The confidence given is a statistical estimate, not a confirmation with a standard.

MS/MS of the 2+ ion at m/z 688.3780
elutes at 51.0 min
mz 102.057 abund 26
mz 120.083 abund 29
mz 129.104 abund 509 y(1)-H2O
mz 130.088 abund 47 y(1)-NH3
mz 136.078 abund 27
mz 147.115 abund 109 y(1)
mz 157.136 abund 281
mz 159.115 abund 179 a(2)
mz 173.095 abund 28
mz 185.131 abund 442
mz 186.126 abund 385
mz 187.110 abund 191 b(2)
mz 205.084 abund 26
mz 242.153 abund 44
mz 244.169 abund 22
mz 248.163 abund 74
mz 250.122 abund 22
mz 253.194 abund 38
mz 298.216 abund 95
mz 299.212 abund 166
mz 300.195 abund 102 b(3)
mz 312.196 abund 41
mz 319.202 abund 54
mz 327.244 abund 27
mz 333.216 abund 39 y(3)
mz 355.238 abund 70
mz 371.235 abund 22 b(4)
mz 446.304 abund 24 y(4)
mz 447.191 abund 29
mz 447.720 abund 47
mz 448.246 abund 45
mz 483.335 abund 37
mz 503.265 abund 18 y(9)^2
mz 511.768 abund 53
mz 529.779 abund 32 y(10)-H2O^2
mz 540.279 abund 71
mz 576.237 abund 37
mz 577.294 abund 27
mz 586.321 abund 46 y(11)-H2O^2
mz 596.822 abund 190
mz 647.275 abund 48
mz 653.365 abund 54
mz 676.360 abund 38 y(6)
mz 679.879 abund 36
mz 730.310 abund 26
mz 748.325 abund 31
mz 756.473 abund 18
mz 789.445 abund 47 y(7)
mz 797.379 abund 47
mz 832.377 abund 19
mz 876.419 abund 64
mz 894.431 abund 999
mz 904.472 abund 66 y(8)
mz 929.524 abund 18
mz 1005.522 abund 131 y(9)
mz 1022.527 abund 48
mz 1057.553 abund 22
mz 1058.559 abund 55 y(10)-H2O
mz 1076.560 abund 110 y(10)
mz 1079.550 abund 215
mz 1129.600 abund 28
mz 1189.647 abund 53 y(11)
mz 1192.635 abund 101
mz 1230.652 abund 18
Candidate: SVLATDIDDISVK [99%]
Modified residues: none; Elemental formula: C59H102N14O23; Theoretical neutral mass: 1374.7242 Da; Matched intensity: 30%; Cleavages seen: 9 of 12; Protein: Ribosomal protein L11 methyltransferase (prmA, A0A9Q3SYN9); Position in protein: 176-188; Taxon: Leuconostoc gasicomitatum; Measured neutral mass: 1374.741 Da

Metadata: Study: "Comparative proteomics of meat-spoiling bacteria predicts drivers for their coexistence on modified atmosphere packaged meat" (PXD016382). Sample details: material: bacterial cells; medium: meat simulation medium; time: exponential growth phase. The peptides come from proteins digested with trypsin. Acquisition details: instrument Q Exactive HF-X, fragmentation HCD.